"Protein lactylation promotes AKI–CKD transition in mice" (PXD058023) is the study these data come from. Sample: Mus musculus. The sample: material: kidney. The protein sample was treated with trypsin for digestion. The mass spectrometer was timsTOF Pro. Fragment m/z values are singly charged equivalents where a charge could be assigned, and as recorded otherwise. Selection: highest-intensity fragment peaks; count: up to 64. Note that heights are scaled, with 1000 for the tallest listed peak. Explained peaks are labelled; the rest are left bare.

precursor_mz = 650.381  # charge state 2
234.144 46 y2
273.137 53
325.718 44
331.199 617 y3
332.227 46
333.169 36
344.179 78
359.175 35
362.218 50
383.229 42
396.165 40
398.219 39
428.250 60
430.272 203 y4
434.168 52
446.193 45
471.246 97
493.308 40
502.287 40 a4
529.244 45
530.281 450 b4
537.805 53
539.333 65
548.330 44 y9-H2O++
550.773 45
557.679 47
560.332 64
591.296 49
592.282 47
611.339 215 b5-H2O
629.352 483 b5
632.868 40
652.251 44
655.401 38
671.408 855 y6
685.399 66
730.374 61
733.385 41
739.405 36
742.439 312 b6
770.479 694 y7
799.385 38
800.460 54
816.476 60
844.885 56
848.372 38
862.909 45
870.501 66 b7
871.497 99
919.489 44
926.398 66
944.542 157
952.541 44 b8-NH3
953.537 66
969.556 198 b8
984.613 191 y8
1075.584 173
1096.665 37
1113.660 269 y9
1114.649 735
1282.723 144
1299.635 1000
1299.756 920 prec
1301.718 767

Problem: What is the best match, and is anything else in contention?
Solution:
1. SVEK(+86.04)VIQVPSK [0.90]

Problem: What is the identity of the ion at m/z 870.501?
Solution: What appears at m/z 870.501 is b7, namely the first 7 residues (SVEKVIQ), charge 1+.